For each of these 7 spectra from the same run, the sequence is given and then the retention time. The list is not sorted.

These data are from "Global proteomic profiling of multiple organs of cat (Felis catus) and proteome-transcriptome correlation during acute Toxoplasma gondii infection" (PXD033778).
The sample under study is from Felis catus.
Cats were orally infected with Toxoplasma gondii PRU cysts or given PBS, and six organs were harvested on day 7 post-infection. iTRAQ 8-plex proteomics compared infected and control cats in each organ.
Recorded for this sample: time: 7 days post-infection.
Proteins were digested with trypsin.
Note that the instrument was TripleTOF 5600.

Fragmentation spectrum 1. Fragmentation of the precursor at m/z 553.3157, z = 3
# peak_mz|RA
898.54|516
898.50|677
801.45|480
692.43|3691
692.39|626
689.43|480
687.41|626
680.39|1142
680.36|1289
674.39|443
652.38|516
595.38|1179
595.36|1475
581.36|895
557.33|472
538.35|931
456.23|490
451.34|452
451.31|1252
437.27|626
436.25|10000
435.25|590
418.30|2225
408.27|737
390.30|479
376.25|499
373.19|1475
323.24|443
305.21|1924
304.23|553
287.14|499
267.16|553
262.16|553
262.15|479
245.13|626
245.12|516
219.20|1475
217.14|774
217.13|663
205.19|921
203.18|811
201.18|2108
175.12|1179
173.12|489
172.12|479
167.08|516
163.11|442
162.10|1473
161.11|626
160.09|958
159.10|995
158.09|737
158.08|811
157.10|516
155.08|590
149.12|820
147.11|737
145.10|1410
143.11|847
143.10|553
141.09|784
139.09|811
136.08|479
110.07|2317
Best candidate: (itraq8)-MPFQASPGSK(itraq8)
Confidence: 0.90
Identified fragments: [(436.25, "b1"), (692.43, "y4"), (305.21, "intact tag"), (451.31, "y1"), (595.38, "y3"), (680.39, "b3"), (538.35, "y2"), (652.38, "a3")]
Elution time: 26.8 minutes

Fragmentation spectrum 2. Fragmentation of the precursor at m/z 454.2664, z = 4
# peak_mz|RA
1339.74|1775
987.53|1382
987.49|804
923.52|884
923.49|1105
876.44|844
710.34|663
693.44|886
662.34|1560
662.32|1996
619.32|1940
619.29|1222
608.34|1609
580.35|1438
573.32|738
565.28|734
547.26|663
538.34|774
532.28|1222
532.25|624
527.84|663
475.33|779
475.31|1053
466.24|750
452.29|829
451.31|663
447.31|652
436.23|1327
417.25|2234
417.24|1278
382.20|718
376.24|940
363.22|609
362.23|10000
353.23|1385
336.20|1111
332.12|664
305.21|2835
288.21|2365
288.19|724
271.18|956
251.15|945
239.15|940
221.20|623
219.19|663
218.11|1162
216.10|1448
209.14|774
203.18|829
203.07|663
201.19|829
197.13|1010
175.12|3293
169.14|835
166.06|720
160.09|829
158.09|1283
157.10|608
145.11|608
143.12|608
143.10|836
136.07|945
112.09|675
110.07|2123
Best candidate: (itraq8)-GLPVRPASLSDELR
Confidence: 0.99
Identified fragments: [(362.23, "b1"), (175.12, "y1"), (305.21, "intact tag"), (288.21, "y2"), (619.32, "y5"), (1339.74, "y12"), (353.23, "int PVR"), (158.09, "y1-NH3"), (532.28, "y4"), (475.31, "b2"), (271.18, "y2-NH3"), (987.49, "y9"), (112.09, "imm(R-NH3)")]
Elution time: 31.8 minutes

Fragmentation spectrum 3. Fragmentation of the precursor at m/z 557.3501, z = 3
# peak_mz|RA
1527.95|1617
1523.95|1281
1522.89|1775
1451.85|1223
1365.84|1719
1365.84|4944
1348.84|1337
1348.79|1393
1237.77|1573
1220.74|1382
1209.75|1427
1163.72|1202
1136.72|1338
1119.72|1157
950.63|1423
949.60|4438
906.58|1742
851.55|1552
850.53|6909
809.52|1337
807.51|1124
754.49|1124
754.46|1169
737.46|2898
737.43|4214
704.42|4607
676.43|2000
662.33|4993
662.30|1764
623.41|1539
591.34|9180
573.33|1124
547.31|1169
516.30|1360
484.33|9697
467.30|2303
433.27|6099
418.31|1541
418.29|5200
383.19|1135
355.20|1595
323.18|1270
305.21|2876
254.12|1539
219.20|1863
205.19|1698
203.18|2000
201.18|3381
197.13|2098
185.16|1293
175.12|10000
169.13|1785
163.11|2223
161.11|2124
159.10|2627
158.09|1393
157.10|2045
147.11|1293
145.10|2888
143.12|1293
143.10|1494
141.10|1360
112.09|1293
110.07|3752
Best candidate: (itraq8)-QTGIVLNRPVLR
Confidence: 0.99
Identified fragments: [(175.12, "y1"), (484.33, "y4"), (591.34, "b3"), (850.53, "y7-NH3"), (433.27, "b1"), (704.42, "b4"), (737.43, "y6-NH3"), (305.21, "intact tag"), (467.30, "y4-NH3"), (197.13, "int PV"), (676.43, "a4"), (169.13, "int PV-CO"), (1237.77, "y11"), (158.09, "y1-NH3"), (1220.74, "y11-NH3"), (516.30, "b2-H2O"), (1136.72, "y10"), (112.09, "imm(R-NH3)"), (754.46, "y6"), (573.33, "b3-H2O")]
Elution time: 27.1 minutes

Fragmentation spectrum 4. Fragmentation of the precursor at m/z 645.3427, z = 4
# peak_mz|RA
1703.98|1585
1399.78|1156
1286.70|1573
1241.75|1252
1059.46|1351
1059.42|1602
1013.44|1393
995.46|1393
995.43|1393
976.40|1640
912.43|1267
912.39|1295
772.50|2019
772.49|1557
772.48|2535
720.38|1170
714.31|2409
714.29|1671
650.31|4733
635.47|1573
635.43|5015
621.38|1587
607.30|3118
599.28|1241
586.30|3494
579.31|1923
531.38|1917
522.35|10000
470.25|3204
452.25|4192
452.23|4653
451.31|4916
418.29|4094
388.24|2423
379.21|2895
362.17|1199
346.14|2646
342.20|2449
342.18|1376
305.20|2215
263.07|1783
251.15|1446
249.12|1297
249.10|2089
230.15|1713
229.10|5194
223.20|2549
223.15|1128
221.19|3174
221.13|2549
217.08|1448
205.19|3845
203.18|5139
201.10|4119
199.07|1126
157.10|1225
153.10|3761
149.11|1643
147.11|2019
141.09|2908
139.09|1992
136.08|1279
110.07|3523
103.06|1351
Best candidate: (itraq8)-M(ox)M(ox)DFDTFLPMLQHIAK(itraq8)
Confidence: 0.99
Identified fragments: [(522.35, "y2"), (635.43, "y3"), (451.31, "y1"), (650.31, "b3-CH4SO"), (452.25, "b1"), (110.07, "imm(H)"), (470.25, "int PMLQ"), (607.30, "int PMLQH"), (379.21, "int LQH"), (714.31, "b3"), (772.50, "y4"), (976.40, "b5"), (621.38, "y8++"), (1059.46, "b6-H2O"), (1241.75, "y8"), (599.28, "b2")]
Elution time: 49.5 minutes

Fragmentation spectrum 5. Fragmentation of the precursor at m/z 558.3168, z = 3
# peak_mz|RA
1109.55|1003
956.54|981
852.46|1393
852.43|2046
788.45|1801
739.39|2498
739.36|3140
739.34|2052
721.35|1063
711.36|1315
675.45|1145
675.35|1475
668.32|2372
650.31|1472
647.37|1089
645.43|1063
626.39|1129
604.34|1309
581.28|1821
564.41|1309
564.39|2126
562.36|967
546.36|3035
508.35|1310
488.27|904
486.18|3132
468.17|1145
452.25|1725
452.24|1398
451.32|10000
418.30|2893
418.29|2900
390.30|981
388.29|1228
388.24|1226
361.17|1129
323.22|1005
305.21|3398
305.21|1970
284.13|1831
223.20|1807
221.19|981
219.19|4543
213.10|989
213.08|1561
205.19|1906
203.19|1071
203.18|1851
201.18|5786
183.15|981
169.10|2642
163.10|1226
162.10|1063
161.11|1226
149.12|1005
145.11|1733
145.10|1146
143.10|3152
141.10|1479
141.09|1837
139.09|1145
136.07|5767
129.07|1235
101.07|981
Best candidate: (itraq8)-M(ox)ESALEQLK(itraq8)
Confidence: 0.99
Identified fragments: [(451.32, "y1"), (305.21, "intact tag"), (739.36, "b4"), (668.32, "b3"), (852.43, "b5"), (581.28, "b2"), (788.45, "b5-CH4SO"), (452.25, "b1"), (650.31, "b3-H2O"), (711.36, "a4"), (564.41, "y2"), (721.35, "b4-H2O"), (1109.55, "b7")]
Elution time: 29.4 minutes

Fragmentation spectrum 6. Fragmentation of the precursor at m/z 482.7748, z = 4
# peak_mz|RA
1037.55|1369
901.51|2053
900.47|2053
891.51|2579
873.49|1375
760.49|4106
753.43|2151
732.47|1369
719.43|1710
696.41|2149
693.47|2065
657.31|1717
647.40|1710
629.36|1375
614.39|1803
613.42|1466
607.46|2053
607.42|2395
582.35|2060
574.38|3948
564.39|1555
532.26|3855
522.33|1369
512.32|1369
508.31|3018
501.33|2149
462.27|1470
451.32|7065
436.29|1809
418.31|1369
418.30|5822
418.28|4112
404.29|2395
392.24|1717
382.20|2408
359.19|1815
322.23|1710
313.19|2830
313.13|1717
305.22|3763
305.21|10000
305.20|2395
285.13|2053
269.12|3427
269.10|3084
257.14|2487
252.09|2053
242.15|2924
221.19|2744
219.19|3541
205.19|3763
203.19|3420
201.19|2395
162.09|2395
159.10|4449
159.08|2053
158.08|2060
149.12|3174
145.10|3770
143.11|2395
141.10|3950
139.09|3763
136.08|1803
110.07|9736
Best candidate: (itraq8)-LTGAIMHFGNMK(itraq8)
Confidence: 0.99
Identified fragments: [(110.07, "imm(H)"), (451.32, "y1"), (418.30, "b1"), (760.49, "b5"), (242.15, "int GAI"), (753.43, "y4"), (501.33, "b2-H2O"), (696.41, "y3"), (582.35, "y2"), (647.40, "b4"), (1037.55, "y6")]
Elution time: 41.2 minutes

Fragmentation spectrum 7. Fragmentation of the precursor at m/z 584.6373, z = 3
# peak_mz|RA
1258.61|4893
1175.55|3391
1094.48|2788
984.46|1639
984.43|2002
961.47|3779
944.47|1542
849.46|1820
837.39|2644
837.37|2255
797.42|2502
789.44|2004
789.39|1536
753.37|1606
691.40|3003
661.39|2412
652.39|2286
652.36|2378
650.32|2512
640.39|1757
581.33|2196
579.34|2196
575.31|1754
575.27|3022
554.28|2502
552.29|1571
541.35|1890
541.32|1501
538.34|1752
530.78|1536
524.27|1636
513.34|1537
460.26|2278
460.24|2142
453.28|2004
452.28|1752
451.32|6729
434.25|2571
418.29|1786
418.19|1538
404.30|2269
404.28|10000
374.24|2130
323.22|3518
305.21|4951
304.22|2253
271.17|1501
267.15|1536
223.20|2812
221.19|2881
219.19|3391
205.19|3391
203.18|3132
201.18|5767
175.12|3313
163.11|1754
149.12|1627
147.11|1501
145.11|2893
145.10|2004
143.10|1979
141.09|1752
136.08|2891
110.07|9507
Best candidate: (itraq8)-VHVQFFDDSPTR
Confidence: 0.99
Identified fragments: [(404.28, "b1"), (110.07, "imm(H)"), (175.12, "y1"), (575.27, "y5"), (1094.48, "y9-H2O"), (460.26, "y4"), (837.37, "y7"), (984.46, "y8"), (513.34, "a2"), (789.39, "b11++"), (271.17, "b2++")]
Elution time: 31.7 minutes